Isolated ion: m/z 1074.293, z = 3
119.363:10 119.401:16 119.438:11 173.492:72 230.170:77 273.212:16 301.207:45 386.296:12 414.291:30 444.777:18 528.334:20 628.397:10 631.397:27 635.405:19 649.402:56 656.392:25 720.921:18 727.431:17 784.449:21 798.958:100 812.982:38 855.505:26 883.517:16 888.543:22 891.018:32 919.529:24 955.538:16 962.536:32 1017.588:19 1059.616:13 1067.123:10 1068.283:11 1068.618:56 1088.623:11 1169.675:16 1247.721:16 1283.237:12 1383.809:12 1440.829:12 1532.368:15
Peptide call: [+229.1629]-AINQAGVGK[+229.1629]PSDLAGPVVAETRPGTK[+229.1629]
ID confidence: 99%
PTMs: a TMT 6/10/11-plex tag on the N-terminus, a TMT 6/10/11-plex tag on K9 and a TMT 6/10/11-plex tag on K26 | Molecular formula: C133[13C]12H245N36[15N]3O42 | Calculated mass: 3219.8548 Da | Intensity explained: 83% | Measured neutral mass: 3219.857 Da | Stretches of unproven order: G8-K9, P10-D12, P16-V18, T21-R22, P23-K26
Assignments: 631.397 [y4] | 888.543 [y6] | 444.777 [y6++] | 1017.588 [y7] | 1088.623 [y8] | 1383.809 [y11] | 1440.829 [y12] | 720.921 [y12++] | 812.982 [y14++] | 962.536 [y17++] | 1169.675 [y19++] | 1247.721 [y21++] | 1283.237 [y22++] | 301.207 [b1] | 414.291 [b2] | 528.334 [b3] | 656.392 [b4] | 727.431 [b5] | 784.449 [b6] | 883.517 [b7] | 649.402 [b9++] | 798.958 [b12++] | 855.505 [b13++] | 891.018 [b14++] | 919.529 [b15++] | 1067.123 [b18++] | 273.212 [a1] | 386.296 [a2] | 628.397 [a4] | 1068.283 [precursor-H2O+++] | 1068.618 [precursor-NH3+++] | 230.170 [whole tag]

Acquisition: The sample originates from Sus scrofa domesticus. Sample conditions: strain: Large White; material: myocardial tissue. Protein digestion was performed with trypsin. Spectra were acquired by HCD fragmentation; the instrument was Orbitrap Fusion.